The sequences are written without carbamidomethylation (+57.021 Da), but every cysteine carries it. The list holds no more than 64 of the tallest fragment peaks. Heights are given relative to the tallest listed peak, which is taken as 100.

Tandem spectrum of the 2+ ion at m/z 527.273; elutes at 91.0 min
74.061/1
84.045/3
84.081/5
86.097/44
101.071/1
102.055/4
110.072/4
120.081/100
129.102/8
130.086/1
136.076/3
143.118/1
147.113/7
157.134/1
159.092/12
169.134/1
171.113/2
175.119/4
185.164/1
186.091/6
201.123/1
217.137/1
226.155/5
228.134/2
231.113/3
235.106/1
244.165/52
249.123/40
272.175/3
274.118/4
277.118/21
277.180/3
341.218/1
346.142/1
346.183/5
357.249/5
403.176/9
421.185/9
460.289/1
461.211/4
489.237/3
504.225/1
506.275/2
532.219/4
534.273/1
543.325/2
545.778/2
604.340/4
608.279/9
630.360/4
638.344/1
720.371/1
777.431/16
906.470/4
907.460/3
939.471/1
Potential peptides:
  FEFSWIPK, very high
Calculated monoisotopic mass: 1052.5331 Da; Intensity explained: 81%; Bond coverage: 7 of 7; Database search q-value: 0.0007; Measured neutral mass: 1052.531 Da; Residues the ladder does not order: none
Assignments:
imm E-H2O: 84.045
imm K-NH3: 84.081
imm L/I: 86.097
imm E: 102.055
imm F: 120.081
y1-H2O: 129.102
y1-NH3: 130.086
y1: 147.113
imm W: 159.092
y2-H2O: 226.155
internal FS: 235.106
y2: 244.165
a2: 249.123
internal SW: 274.118
b2: 277.118
y3: 357.249
internal FSW-H2O: 403.176
internal FSW: 421.185
internal FSWI: 534.273
y4: 543.325
y5: 630.360
y6: 777.431
y7: 906.470

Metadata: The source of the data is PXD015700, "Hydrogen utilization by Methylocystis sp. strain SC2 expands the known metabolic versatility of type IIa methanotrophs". The biological source of the sample is Methylocystis hydrogenophila. The digestion used trypsin. For these measurements the instrument was Q Exactive.